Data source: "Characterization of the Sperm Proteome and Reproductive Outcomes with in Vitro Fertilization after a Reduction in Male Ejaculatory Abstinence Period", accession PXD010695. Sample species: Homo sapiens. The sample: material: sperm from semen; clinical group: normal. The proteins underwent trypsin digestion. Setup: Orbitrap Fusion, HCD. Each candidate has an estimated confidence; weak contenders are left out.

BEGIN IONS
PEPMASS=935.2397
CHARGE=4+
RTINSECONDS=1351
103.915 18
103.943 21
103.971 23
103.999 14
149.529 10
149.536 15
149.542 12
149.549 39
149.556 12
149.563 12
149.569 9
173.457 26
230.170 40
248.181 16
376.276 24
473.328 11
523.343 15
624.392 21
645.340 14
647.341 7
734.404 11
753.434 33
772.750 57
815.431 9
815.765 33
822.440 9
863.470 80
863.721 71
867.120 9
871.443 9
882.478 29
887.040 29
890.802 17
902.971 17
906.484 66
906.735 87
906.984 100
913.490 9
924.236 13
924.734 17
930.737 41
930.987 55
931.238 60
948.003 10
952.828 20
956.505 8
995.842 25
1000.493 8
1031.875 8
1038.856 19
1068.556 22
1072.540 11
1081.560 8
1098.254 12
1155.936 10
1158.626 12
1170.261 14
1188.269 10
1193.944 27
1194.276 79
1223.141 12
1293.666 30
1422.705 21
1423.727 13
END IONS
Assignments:
230.170 → cleaved tag
376.276 → y1
523.343 → y2
624.392 → y3
645.340 → b4
647.341 → y9^2+
734.404 → b14^3+
753.434 → y4
772.750 → b15^3+
815.765 → b16^3+
822.440 → b11^2+
863.470 → y22^4+
863.721 → y22^4+ isotope
867.120 → b18^3+
871.443 → b6
882.478 → y5
890.802 → b19^3+
906.484 → y24^4+
906.735 → y24^4+ isotope
906.984 → y24^4+ 2nd isotope
913.490 → y18^3+
930.737 → p-H2O^4+
930.987 → p-NH3^4+
931.238 → p-NH3^4+ isotope
948.003 → y12^2+
952.828 → b20^3+
956.505 → y19^3+
995.842 → b21^3+
1000.493 → b7
1031.875 → y21^3+
1038.856 → b22^3+
1068.556 → y6
1072.540 → b23^3+
1158.626 → b15^2+
1223.141 → b16^2+
1293.666 → y9
1422.705 → y10
ID: DGDK[TMT6plex]PEETQGK[TMT6plex]AEK[TMT6plex]DEPGAWEETFK[TMT6plex] (99%)
Modified residues: a TMT 6/10/11-plex tag on K4, a TMT 6/10/11-plex tag on K11, a TMT 6/10/11-plex tag on K14 and a TMT 6/10/11-plex tag on K25
Elemental formula: C153[13C]16H261N35[15N]4O55
Calculated mass: 3736.9243 Da
Matched intensity: 69%
Cleavages seen: 17 of 24
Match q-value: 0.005
Neutral mass: 3736.930 Da
Stretches of unproven order: G2-D3, P5-E6, T8-K11, A12-E13, P17-G18